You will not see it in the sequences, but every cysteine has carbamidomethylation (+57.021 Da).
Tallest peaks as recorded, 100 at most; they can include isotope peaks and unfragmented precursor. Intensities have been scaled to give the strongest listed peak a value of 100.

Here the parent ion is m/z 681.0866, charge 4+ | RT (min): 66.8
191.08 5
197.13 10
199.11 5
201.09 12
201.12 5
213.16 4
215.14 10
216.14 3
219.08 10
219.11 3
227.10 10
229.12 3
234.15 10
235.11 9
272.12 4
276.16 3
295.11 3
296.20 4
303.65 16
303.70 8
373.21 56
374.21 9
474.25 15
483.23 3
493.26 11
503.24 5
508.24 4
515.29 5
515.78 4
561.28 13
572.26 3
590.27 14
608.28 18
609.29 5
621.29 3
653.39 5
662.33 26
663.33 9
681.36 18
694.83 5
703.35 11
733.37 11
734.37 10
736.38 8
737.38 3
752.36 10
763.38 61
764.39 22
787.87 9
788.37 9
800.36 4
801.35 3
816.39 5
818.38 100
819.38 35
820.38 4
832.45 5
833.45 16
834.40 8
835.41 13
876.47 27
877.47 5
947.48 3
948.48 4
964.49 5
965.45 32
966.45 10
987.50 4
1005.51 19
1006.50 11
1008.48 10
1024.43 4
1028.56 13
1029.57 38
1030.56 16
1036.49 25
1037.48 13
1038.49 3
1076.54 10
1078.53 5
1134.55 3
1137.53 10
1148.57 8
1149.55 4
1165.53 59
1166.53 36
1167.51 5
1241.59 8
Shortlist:
* IATM(ox)KGDTITVADFYNEVKN(deam)STASK 0.98
Modifications: oxidation on M4 and deamidation on N20
Molecular formula: C117H189N29O43S
Calculated monoisotopic mass: 2720.3215 Da
Error: -1.5 ppm
Intensity explained: 13%
From protein: Foldase protein PrsA (prsA, Q8CVC6)
Identified fragments: 216.14 -> y2-H2O, 234.15 -> y2, 493.26 -> y5, 590.27 -> y6-H2O, 608.28 -> y6, 609.29 -> y6 iso1, 621.29 -> y11(2+), 694.83 -> y12(2+), 736.38 -> y7, 737.38 -> y7 iso1, 752.36 -> y13(2+), 787.87 -> y14(2+), 788.37 -> y14(2+) iso1, 816.39 -> b8-H2O, 834.40 -> b8, 947.48 -> b9, 964.49 -> y9, 1078.53 -> y10, 1149.55 -> b21-H2O(2+), 1241.59 -> y11

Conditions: The analysed material came from Streptococcus mutans serotype C. Sample conditions: material: cytoplasmic membrane; medium: Terleckyj defined medium; genotype: wild type. enzyme=trypsin. Spectra from Q Exactive HF.